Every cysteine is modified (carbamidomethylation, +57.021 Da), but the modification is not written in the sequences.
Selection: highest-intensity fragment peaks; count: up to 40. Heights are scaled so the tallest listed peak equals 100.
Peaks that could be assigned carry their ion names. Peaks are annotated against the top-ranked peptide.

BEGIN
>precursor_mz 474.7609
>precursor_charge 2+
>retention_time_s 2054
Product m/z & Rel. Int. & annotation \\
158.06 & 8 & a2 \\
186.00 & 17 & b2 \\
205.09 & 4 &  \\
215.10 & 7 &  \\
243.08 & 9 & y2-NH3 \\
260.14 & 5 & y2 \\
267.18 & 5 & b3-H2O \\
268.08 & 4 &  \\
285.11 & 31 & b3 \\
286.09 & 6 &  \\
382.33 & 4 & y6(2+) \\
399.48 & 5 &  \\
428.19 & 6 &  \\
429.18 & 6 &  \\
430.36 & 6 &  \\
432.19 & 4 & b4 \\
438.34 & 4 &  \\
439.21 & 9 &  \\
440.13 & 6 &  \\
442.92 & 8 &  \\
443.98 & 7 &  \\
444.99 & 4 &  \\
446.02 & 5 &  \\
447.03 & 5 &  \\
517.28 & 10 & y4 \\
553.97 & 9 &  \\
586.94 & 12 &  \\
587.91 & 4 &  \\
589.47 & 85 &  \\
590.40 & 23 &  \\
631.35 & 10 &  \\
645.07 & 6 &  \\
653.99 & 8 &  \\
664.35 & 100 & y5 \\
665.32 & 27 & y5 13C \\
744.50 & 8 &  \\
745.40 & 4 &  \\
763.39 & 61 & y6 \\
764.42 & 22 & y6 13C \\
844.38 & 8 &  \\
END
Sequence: NAVFQELK
Assignment confidence: 99%
Also possible: nothing close
Modified residues: none
Monoisotopic mass: 947.5076 Da
Precursor mass error: -0.4 ppm
Species: Homo sapiens

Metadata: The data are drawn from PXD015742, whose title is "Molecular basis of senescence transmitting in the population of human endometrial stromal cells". Taxonomy: Homo sapiens. The sample: strain: endometrial stromal cells from menstrual blood; material: conditioned medium (secretome); treatment: sublethal H2O2 oxidative stress (senescent); time: 7 days after oxidative stress; medium: serum-free DMEM/F12, 16 h conditioning. The protease used was trypsin. Measurements were performed with LTQ Orbitrap Velos as the instrument. Low-resolution MS/MS; allow 0.5 m/z on fragment masses.